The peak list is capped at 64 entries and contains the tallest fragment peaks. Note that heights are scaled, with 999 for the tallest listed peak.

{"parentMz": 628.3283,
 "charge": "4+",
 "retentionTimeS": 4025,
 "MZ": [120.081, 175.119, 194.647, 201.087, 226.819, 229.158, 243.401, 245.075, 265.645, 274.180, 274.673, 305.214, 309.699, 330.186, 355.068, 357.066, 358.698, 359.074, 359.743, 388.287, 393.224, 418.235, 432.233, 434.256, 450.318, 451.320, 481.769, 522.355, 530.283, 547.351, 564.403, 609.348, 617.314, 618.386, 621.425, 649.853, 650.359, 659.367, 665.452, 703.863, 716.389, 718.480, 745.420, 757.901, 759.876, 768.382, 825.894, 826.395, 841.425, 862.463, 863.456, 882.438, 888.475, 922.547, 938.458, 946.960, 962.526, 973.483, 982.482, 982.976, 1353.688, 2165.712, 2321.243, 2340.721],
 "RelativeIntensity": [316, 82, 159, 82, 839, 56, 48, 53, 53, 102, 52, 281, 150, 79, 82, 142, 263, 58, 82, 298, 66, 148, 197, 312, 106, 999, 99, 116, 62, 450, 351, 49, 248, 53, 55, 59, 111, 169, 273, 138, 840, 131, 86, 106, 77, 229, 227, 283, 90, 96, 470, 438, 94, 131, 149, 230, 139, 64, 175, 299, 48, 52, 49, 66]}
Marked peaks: 120.081 (immonium F) | 175.119 (y1) | 265.645 (y4^2+) | 274.180 (b2^2+) | 305.214 (cleaved tag) | 309.699 (b3^2+) | 358.698 (y6^2+) | 393.224 (y3) | 530.283 (y4) | 547.351 (b2) | 617.314 (y5) | 618.386 (b3) | 703.863 (y11^2+) | 716.389 (y6) | 759.876 (y12-NH3^2+) | 768.382 (y12^2+) | 825.894 (y13^2+) | 826.395 (y13^2+ isotope) | 841.425 (b11^2+) | 882.438 (y14^2+) | 946.960 (y15^2+) | 973.483 (y16-H2O^2+) | 982.482 (y16^2+) | 982.976 (y16^2+ isotope)
Peptide candidates: {"NK[TMTpro]AELDEYREELVSHFAR": "secure, 99%"}
Calculated mass: 2509.2886 Da
Error: -1.8 ppm
Intensity explained: 44%
Backbone bonds with an ion: 12 of 17
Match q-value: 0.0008

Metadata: The protease used was trypsin. The instrument used was Orbitrap Fusion Lumos.